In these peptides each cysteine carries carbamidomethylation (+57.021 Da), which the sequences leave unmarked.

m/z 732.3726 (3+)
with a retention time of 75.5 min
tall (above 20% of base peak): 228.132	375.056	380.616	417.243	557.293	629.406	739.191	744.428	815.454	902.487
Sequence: ATVQDFLVNM[+15.9949]SASADVLAQAK
Match probability: 0.90
Formula: C94H155N25O33S
Calculated mass: 2194.0940 Da
Mass error: +0.9 ppm
Explained intensity: 64%
Backbone bonds with an ion: 5 of 20
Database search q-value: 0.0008
Organism: Aspergillus brasiliensis
Measured neutral mass: 2194.096 Da
Annotated peaks:
y9+	902.487
y7+	744.428
y8+	815.454
y6+	629.406
y4+	417.243
int. VQ	228.132

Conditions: The sample was taken from Aspergillus brasiliensis CBS 101740. Sample details: strain: CBS 101740; material: conidia; treatment: pulsed light; dose: 1.24 J/cm2. The digesting enzyme was trypsin. Instrument | Q Exactive HF.